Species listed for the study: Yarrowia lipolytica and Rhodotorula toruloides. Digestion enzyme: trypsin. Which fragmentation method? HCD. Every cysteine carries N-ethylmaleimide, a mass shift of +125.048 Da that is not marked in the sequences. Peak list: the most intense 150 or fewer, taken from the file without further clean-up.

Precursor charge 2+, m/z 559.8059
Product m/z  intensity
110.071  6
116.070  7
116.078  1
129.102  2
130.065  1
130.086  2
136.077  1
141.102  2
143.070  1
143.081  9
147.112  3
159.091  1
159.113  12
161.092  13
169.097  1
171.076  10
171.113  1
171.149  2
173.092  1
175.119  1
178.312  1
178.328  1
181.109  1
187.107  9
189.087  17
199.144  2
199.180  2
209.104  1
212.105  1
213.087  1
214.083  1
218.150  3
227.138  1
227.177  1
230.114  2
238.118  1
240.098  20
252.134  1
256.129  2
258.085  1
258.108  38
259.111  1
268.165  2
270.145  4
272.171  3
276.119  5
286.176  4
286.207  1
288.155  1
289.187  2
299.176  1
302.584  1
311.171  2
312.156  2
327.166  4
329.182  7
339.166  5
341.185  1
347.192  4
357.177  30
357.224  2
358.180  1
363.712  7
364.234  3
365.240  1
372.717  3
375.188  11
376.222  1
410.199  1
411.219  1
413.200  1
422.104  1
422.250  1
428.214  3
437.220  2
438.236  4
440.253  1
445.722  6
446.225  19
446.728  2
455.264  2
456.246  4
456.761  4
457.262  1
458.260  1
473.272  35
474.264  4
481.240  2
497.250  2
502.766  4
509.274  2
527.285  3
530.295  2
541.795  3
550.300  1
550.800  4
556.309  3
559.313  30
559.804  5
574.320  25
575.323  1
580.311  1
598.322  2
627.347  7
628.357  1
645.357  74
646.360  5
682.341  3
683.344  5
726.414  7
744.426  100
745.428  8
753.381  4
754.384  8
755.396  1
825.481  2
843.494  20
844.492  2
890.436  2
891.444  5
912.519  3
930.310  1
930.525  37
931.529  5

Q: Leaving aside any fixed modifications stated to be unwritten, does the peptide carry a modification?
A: Modifications to report: none.

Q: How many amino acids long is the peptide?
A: Residues: 12.

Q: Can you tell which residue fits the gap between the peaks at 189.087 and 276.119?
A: The residue matching the gap of 87.032 is serine (S), residue mass 87.032.

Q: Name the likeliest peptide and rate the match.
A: STSVVATPSAAK, probability 0.99

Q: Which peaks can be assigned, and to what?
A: 147.112 [y1]; 218.150 [y2]; 289.187 [y3]; 376.222 [y4]; 473.272 [y5]; 574.320 [y6]; 645.357 [y7]; 744.426 [y8]; 372.717 [y8^2+]; 843.494 [y9]; 422.250 [y9^2+]; 930.525 [y10]; 189.087 [b2]; 276.119 [b3]; 375.188 [b4]; 129.102 [y1-H2O]; 130.086 [y1-NH3]; 455.264 [y5-H2O]; 556.309 [y6-H2O]; 627.347 [y7-H2O]; 726.414 [y8-H2O]; 363.712 [y8-H2O^2+]; 825.481 [y9-H2O]; 912.519 [y10-H2O]; 456.761 [y10-H2O^2+]; 171.076 [b2-H2O]; 258.108 [b3-H2O]; 357.177 [b4-H2O]; 456.246 [b5-H2O]; 527.285 [b6-H2O]; 161.092 [a2]; 347.192 [a4]; 550.800 [parent-H2O^2+]; 559.804 [parent^2+]; 143.081 [internal AA]; 159.113 [internal SV-CO]; 169.097 [internal SV-H2O]; 171.113 [internal VA]; 171.149 [internal VV-CO]; 173.092 [internal AT]; 187.107 [internal SV]; 199.144 [internal VV]; 212.105 [internal SAA-H2O]; 230.114 [internal SAA]; 238.118 [internal PSA-H2O]; 252.134 [internal ATP-H2O]; 256.129 [internal PSA]; 268.165 [internal SVV-H2O]; 270.145 [internal ATP]; 286.176 [internal SVV]; 288.155 [internal TSV]; 327.166 [internal PSAA]; 259.111 [b3-H2O isotope]; 358.180 [b4-H2O isotope]; 457.262 [y10-H2O^2+ isotope]; 575.323 [y6 isotope]; 646.360 [y7 isotope]; 745.428 [y8 isotope]; 844.492 [y9 isotope]; 931.529 [y10 isotope]